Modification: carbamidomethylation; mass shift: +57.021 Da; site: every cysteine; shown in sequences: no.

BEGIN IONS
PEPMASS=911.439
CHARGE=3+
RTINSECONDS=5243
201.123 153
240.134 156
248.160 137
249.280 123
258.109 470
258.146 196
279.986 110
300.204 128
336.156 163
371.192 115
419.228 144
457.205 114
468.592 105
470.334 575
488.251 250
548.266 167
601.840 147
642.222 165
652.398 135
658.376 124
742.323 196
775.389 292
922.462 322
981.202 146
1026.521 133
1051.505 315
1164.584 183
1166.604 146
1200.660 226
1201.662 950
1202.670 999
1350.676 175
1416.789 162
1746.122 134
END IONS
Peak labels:
y4: 419.228
y5: 548.266
y8: 775.389
y9: 922.462
y10: 1051.505
y11: 1164.584
y12: 1350.676
b3: 258.109
b4: 371.192
int(PENCIQ): 742.323
Top hit: DAAIAAGAPENCIQWIEFGGIEASNK (90%)
Modifications: only the fixed ones | Chemical formula: C119H182N32O40S | Monoisotopic mass: 2731.2912 Da | Matched intensity: 30% | Backbone bonds with an ion: 9 of 25 | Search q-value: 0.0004

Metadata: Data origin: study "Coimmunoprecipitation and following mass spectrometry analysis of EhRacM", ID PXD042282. Sample organism: Entamoeba histolytica HM-1:IMSS. Recorded for this sample: strain: HM-1:IMSS; material: trophozoites; genotype: HA-EhRacM overexpression; treatment: DSP crosslinking; medium: BIS medium; extract: anti-HA co-immunoprecipitation eluate. Cleavage enzyme: trypsin. Instrument of acquisition: Orbitrap Fusion Lumos.